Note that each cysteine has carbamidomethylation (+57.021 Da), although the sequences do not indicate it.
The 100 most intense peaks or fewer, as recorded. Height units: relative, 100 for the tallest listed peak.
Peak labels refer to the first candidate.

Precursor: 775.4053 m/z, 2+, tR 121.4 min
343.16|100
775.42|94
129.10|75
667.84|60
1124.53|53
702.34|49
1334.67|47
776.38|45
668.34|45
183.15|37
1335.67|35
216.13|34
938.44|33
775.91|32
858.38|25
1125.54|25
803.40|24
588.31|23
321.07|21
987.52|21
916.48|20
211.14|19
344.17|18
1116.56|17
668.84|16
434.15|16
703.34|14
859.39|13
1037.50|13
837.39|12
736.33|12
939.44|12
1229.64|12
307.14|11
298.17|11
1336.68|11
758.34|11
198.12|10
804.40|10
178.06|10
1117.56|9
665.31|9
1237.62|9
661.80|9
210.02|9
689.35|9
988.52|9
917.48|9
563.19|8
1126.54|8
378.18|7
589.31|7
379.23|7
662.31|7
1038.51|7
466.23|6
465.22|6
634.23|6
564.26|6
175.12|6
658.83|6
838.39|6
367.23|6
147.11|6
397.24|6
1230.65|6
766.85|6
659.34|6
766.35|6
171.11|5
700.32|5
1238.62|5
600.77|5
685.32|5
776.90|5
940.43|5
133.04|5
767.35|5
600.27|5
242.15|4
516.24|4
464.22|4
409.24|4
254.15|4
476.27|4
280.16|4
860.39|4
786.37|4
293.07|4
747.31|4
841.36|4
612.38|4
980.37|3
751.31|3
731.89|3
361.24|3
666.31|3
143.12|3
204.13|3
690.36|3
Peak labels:
ion	m/z
y1	147.11
y2	307.14
y3	378.18
y4	564.26
y5	665.31
y6	736.33
y7	837.39
y8	938.44
y9	1037.50
y10	1124.53
y11	1237.62
y12	1334.67
y12(2+)	667.84
y13(2+)	731.89
b2	216.13
y1-H2O	129.10
y12-H2O(2+)	658.83
b2-H2O	198.12
b4-NH3	409.24
internal PIS-H2O	280.16
internal PIS	298.17
internal PISV	397.24
imm C(cam)	133.04
y5 isotope	666.31
y12(2+) isotope	668.34
y12(2+) 2nd isotope	668.84
y7 isotope	838.39
y8 isotope	939.44
y9 isotope	1038.51
y10 isotope	1125.54
y10 2nd isotope	1126.54
y11 isotope	1238.62
y12 isotope	1335.67
y12 2nd isotope	1336.68
ID: SKPISVTTATWACK, probability 0.99
Modified residues: only the fixed ones | Formula: C68H112N18O21S | Precursor mass error: -0.6 ppm | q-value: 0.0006 | Precursor neutral mass: 1548.796 Da | Order not fixed by the main ion series: none

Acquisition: Sample details: organism: Synechococcus; treatment: cyanophage infection. Proteins were cut into peptides with trypsin. Peptides were fragmented with HCD and the spectra were recorded on Q Exactive.